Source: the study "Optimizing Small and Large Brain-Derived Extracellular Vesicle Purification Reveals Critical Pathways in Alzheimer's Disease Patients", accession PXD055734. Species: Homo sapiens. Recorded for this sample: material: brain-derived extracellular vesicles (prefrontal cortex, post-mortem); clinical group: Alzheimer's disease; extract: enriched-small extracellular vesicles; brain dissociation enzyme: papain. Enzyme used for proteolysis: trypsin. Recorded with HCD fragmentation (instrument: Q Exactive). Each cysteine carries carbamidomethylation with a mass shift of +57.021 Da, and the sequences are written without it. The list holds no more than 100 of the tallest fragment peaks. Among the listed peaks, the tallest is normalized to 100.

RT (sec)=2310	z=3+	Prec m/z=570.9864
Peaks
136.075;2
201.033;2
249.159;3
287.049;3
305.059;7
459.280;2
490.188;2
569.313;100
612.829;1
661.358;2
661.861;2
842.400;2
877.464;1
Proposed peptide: YLLPPIHEVIHSHR
Probability correct: 0.60
Annotated peaks:
877.464 y7
612.829 y10²⁺
661.358 y11²⁺
249.159 a2
136.075 Y immonium
661.861 y11²⁺ iso1